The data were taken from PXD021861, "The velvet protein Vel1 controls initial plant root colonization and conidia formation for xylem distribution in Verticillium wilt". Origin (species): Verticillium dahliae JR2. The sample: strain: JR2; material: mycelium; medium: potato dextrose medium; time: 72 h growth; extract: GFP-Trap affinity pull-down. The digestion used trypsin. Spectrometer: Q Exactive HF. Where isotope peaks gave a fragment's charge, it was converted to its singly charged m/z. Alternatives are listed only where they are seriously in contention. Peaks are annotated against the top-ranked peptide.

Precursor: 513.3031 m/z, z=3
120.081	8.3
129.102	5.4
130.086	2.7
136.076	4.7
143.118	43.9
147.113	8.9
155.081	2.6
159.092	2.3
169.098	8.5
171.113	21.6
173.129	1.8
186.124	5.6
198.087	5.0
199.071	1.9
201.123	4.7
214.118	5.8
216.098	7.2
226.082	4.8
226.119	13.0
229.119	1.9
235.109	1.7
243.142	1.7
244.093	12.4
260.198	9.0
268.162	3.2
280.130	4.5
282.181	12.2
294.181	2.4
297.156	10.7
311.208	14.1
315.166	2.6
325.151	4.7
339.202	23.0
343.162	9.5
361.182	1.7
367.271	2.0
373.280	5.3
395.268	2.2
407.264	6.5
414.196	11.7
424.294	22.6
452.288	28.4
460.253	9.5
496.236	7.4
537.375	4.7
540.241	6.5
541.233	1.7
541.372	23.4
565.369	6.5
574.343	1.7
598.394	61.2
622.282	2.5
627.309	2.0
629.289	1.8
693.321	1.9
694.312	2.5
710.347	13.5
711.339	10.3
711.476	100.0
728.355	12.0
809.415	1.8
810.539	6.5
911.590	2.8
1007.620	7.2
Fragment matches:
- y1-H2O+, 129.102
- y1-NH3+, 130.086
- a2+, 143.118
- y1+, 147.113
- internal GP, 155.081
- internal PA, 169.098
- b2+, 171.113
- internal TV-CO, 173.129
- internal NV-CO, 186.124
- internal NT-H2O, 198.087
- internal TV, 201.123
- internal NV, 214.118
- internal NT, 216.098
- internal EN-H2O, 226.082
- internal GPA, 226.119
- internal VE, 229.119
- internal EN, 244.093
- y2+, 260.198
- internal PAL, 282.181
- internal VNT-H2O, 297.156
- internal VNT, 315.166
- internal VEN-H2O, 325.151
- internal IGPA, 339.202
- internal VEN, 343.162
- y3+, 373.280
- internal PALI, 395.268
- b4+, 414.196
- b5-NH3+, 496.236
- y5+, 541.372
- y6+, 598.394
- b6+, 627.309
- b7-H2O+, 710.347
- b7-NH3+, 711.339
- y7+, 711.476
- b7+, 728.355
- b8-H2O+, 809.415
- y8+, 810.539
- y9+, 911.590
- y10-H2O+, 1007.620
Rank 1: AVENVNTVIGPALIK (firm, 99%)
Modifications: none
Chemical formula: C69H120N18O21
Share of listed intensity explained: 77%
Protein match: Enolase (BJF96_g7533, A0A2J8FR21)
Precursor neutral mass: 1536.887 Da